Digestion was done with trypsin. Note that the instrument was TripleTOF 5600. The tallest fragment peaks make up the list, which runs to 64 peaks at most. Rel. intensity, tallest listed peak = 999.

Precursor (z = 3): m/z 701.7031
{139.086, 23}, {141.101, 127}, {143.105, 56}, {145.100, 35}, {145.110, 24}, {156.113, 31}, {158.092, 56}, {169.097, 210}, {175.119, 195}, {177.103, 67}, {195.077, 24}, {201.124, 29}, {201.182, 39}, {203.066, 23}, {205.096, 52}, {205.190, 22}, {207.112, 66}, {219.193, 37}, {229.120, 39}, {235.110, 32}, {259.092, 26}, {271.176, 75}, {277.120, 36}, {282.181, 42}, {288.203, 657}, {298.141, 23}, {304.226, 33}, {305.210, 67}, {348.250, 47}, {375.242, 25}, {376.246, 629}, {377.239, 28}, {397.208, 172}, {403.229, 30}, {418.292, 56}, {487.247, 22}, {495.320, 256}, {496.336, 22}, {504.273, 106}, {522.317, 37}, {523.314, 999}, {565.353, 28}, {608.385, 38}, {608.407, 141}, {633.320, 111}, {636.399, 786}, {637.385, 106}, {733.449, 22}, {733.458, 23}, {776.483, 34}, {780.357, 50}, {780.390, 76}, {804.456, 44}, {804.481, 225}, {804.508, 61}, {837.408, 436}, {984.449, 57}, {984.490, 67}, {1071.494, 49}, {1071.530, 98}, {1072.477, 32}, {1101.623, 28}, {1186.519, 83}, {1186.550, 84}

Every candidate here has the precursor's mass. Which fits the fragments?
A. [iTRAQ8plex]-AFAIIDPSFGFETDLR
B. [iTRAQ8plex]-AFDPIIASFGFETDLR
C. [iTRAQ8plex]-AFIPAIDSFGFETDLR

C, namely [iTRAQ8plex]-AFIPAIDSFGFETDLR. For the b and y ions, the match counts are 11 for A, 11 for B and 15 for C.

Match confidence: very high
Annotation:
141.101 → internal PA-CO
158.092 → y1-NH3
169.097 → internal PA
175.119 → y1
177.103 → internal FG-CO
201.124 → internal ID-CO
203.066 → internal DS
205.096 → internal FG
229.120 → internal ID
271.176 → y2-NH3
277.120 → internal FE
282.181 → internal IPA
288.203 → y2
305.210 → whole tag
348.250 → a1
376.246 → b1
397.208 → internal PAID
403.229 → y3
487.247 → y4-NH3
495.320 → a2
504.273 → y4
523.314 → b2
608.407 → a3
633.320 → y5
636.399 → b3
733.458 → b4
780.390 → y6
804.481 → b5
837.408 → y7
984.490 → y8
1071.494 → y9
1101.623 → b8-H2O
1186.550 → y10